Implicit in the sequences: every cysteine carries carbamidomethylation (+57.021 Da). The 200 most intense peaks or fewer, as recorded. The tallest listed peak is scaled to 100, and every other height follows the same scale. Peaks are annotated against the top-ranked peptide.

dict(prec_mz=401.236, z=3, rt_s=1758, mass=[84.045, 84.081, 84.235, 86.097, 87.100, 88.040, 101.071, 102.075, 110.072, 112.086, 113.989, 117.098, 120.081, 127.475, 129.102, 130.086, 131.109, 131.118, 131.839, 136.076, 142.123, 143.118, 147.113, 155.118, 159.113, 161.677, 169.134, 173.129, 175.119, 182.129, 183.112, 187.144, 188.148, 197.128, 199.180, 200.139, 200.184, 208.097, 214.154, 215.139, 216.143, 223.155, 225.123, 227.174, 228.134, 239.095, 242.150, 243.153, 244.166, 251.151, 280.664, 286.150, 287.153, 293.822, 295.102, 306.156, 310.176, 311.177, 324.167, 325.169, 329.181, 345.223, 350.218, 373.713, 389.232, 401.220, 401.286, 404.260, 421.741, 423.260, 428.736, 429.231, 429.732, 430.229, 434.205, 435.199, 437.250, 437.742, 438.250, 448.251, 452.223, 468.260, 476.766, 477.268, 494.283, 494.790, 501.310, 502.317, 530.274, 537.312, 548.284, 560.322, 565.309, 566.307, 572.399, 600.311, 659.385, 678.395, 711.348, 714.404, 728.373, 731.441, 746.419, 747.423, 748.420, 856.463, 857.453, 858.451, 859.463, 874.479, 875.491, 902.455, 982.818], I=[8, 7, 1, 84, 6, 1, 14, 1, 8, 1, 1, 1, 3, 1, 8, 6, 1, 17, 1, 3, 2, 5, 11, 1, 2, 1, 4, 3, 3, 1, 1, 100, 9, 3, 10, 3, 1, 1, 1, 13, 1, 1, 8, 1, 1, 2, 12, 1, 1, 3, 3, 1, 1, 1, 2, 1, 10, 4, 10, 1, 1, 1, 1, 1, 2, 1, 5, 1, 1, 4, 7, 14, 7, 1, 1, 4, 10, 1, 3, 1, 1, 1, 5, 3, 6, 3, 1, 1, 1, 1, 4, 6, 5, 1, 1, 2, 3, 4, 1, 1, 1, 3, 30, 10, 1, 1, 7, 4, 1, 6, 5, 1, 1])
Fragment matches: y1 +K (147.11), y2 +Y (310.18), y3 +I (423.26), y4 +H (560.32), y4++ (280.66), y5 +V (659.39), y6 +S (746.42), y6++ (373.71), y7 +Q (874.48), y7++ (437.74), y8++ +L (494.28), b2 +TL (215.14), y1-H2O (129.10), y1-NH3 (130.09), y7-H2O (856.46), y7-NH3 (857.45), y7-H2O++ (428.74), y7-NH3++ (429.23), b2-H2O (197.13), a2 (187.14), LL-CO internal (199.18), LQ-CO internal (214.15), HI-CO internal (223.16), LL internal (227.17), LQ internal (242.15), HI internal (251.15), SVH-H2O internal (306.16), SVH internal (324.17), LQS internal (329.18), VHI internal (350.22), SVHI internal (437.25), QSVH internal (452.22), immonium Q-NH3 (84.05), immonium K-NH3 (84.08), immonium L/I (86.10), immonium Q (101.07), immonium H (110.07), immonium Y (136.08), immonium L/I M+1 (87.10), immonium Q M+1 (102.08), a2 M+1 (188.15), LL-CO internal M+1 (200.18), b2 M+1 (216.14), LQ internal M+1 (243.15), y2 M+1 (311.18), SVH internal M+1 (325.17), y7-NH3++ M+1 (429.73), SVHI internal M+1 (438.25), y6 M+1 (747.42), y6 M+2 (748.42), y7-NH3 M+1 (858.45)
Sequence: TLLQSVHIYK (99%)
Modified residues: none | Elemental formula: C56H92N14O15 | Source protein: Small ribosomal subunit protein uS10m (MRPS10, P82664) | Order not shown by the fragments: T1-L2

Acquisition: Organism(s): Homo sapiens. The sample: run type: fraction series; strain: Hep3B; material: cells; health: hepatocellular carcinoma; method: Q Exactive, data-dependent LC-MS/MS; fraction: fraction 12. Fragmentation: HCD.